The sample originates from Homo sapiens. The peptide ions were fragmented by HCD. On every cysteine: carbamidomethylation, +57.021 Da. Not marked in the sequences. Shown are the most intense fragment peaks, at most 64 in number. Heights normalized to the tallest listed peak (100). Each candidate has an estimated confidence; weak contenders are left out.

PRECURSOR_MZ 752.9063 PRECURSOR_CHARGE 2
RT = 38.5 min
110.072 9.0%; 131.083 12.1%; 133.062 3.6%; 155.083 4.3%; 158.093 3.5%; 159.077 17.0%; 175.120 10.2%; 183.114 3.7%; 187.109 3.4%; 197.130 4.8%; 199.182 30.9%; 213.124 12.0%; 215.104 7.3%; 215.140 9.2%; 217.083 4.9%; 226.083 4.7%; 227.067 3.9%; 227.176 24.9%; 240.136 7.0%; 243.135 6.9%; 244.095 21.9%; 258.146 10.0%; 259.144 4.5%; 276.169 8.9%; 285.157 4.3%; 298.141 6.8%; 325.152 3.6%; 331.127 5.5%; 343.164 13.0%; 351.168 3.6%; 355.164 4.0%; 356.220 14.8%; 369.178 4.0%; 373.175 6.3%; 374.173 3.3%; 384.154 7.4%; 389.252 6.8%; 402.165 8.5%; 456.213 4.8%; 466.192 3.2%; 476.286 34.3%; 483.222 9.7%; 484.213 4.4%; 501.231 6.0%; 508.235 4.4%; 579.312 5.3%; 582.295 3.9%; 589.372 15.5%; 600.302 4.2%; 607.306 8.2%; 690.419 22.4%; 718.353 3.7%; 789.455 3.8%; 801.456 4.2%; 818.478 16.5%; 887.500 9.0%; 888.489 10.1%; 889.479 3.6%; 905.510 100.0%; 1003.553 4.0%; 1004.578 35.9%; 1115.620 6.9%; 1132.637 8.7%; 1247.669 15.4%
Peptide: SAVDQVSQTISLTR (99%)
Elemental formula: C62H109N19O24
Bonds covered: 12 of 13
Protein's organism: Homo sapiens
Measured neutral mass: 1503.798 Da
Residues whose order the peaks leave open: S1-A2
Fragment annotation:
131.08,a2
158.09,y1-NH3
159.08,b2
175.12,y1
187.11,internal VS
197.13,internal TI-H2O
215.10,internal VD
215.14,internal TI
240.14,b3-H2O
244.10,internal DQ
258.15,b3
259.14,y2-NH3
276.17,y2
343.16,internal VDQ
355.16,b4-H2O
373.18,b4
389.25,y3
476.29,y4
483.22,b5-H2O
501.23,b5
582.30,b6-H2O
589.37,y5
600.30,b6
690.42,y6
801.46,y7-NH3
818.48,y7
887.50,y8-H2O
888.49,y8-NH3
905.51,y8
1004.58,y9
1115.62,y10-NH3
1132.64,y10
1247.67,y11